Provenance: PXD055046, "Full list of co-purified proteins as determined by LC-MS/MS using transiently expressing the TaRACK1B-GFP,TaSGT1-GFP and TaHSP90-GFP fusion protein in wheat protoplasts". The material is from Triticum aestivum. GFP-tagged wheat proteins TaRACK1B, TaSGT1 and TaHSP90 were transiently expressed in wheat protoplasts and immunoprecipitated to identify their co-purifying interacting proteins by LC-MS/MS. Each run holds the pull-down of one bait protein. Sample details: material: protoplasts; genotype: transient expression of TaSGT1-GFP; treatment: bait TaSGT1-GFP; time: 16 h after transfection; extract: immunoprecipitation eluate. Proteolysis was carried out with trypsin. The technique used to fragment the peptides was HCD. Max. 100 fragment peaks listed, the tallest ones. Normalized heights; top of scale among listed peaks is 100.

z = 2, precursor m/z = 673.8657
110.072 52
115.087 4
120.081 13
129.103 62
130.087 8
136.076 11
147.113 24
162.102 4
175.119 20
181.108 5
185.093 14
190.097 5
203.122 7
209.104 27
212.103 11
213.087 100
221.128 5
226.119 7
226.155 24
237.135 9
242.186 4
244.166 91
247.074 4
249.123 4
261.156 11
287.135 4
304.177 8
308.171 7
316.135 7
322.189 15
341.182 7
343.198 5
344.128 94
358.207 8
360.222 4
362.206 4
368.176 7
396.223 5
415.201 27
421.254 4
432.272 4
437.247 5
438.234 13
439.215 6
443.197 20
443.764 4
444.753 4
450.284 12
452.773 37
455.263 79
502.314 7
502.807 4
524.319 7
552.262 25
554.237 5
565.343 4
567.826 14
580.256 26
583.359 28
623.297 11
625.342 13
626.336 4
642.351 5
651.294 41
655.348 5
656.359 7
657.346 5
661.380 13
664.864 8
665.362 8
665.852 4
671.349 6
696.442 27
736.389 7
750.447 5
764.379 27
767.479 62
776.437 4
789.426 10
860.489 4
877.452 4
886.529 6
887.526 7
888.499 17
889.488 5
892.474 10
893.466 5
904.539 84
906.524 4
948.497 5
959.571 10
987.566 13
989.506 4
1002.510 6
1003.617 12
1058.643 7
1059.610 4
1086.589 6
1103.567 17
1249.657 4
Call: PDMVHALKPNPK (confidence 99%)
Calculated monoisotopic mass: 1345.7176 Da
Share of listed intensity explained: 77%
Backbone bonds with an ion: 11 of 11
Observed mass: 1345.717 Da
Stretches of unproven order: none
Matched peaks:
mz,ion
147.113,y1
244.166,y2
358.207,y3
455.263,y4
583.359,y5
696.442,y6
767.479,y7
904.539,y8
452.773,y8^2+
1003.617,y9
567.826,y10^2+
625.342,y11^2+
213.087,b2
344.128,b3
443.197,b4
580.256,b5
651.294,b6
764.379,b7
892.474,b8
1103.567,b10
129.103,y1-H2O
130.087,y1-NH3
226.155,y2-H2O
341.182,y3-NH3
438.234,y4-NH3
750.447,y7-NH3
185.093,a2
316.135,a3
415.201,a4
552.262,a5
623.297,a6
664.864,precursor-H2O^2+
181.108,int HA-CO
209.104,int HA
212.103,int PN
237.135,int VH
242.186,int LK
247.074,int DM
308.171,int VHA
322.189,int HAL
368.176,int MVH
421.254,int VHAL
439.215,int MVHA
450.284,int HALK
110.072,imm. H
665.362,precursor-H2O^2+ M+1